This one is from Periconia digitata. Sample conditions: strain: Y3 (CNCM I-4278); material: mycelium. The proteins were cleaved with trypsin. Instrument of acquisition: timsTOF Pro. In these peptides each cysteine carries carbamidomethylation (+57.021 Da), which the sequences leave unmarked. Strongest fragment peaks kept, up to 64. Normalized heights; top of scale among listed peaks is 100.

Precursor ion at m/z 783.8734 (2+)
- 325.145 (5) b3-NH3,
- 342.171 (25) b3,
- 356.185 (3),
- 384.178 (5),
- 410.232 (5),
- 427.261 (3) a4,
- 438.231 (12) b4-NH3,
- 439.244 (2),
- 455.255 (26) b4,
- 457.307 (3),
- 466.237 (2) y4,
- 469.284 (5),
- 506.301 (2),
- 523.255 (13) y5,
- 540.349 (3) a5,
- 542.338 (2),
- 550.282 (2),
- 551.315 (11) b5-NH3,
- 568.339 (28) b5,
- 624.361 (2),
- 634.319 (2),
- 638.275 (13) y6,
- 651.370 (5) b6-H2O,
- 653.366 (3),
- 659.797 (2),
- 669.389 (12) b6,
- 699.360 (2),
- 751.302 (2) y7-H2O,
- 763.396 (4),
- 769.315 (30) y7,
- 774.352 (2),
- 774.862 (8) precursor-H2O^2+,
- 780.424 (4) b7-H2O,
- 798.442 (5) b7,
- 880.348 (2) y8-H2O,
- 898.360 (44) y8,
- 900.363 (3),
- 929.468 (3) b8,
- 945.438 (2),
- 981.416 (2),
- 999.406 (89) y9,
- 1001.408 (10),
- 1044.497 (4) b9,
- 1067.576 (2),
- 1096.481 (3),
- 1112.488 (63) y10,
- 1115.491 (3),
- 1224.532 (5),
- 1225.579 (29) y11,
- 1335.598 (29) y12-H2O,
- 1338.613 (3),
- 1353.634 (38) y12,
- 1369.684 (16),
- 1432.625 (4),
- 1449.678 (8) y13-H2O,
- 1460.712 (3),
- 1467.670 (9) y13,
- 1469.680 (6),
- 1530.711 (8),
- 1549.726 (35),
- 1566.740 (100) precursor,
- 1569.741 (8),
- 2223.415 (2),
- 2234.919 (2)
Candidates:
1) VNQLLTEMDGMTSK (prob. 99%)
Modifications: none | Formula: C64H111N17O24S2 | Explained intensity: 79% | Protein: Cell division control protein 48 (PDIGIT_LOCUS14113, A0A9W4XYZ5) | Protein's organism: Periconia digitata | Precursor neutral mass: 1565.732 Da | Peptide ends: one end was not made by the enzyme | Order not shown by the fragments: M11-K14